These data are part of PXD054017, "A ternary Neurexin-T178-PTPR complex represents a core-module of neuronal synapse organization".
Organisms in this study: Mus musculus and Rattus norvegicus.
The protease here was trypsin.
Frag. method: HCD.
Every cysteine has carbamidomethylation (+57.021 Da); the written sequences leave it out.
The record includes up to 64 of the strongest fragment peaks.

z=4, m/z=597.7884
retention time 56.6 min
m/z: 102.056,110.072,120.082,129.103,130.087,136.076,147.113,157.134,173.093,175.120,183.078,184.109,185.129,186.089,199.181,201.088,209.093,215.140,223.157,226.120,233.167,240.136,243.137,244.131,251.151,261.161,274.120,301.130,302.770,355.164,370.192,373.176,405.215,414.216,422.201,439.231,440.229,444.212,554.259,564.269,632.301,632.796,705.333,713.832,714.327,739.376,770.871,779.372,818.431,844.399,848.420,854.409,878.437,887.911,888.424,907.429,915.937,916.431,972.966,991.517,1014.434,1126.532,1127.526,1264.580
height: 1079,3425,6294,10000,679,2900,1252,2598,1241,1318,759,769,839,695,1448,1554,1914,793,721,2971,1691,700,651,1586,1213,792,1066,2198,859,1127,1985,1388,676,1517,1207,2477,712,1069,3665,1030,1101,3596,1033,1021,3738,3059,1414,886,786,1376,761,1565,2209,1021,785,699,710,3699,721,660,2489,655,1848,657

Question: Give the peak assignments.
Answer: 102.06 [E immonium] | 110.07 [H immonium] | 120.08 [F immonium] | 136.08 [Y immonium] | 157.13 [internal-AL-CO] | 173.09 [internal-EA-CO] | 175.12 [y1] | 183.08 [internal-EA-H2O] | 185.13 [internal-AL] | 201.09 [internal-EA] | 223.16 [internal-HL-CO] | 226.12 [b2-H2O] | 233.17 [internal-FI-CO] | 244.13 [b2] | 251.15 [internal-HL] | 261.16 [internal-FI] | 301.13 [internal-YH] | 355.16 [b3-H2O] | 370.19 [y6(2+)] | 373.18 [b3] | 405.22 [internal-LGSF] | 414.22 [internal-IYH] | 422.20 [y10(3+)] | 439.23 [y3] | 444.21 [b4] | 554.26 [y4] | 564.27 [y9(2+)] | 632.80 [y10(2+)] | 705.33 [y11-H2O(2+)] | 714.33 [y11(2+)] | 739.38 [y6] | 770.87 [y12(2+)] | 844.40 [y13(2+)] | 848.42 [b8] | 854.41 [y7] | 887.91 [y14(2+)] | 907.43 [y15-H2O(2+)] | 916.43 [y15(2+)] | 972.97 [y16(2+)] | 1014.43 [y8] | 1127.53 [y9] | 1264.58 [y10]

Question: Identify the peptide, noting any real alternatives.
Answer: DKEALGSFIYHLCN(+0.98)GKDTYR, 99%

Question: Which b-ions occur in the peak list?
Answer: b2, b3, b4 and b8.

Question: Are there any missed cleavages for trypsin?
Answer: 2, C-terminal to K2 and K16.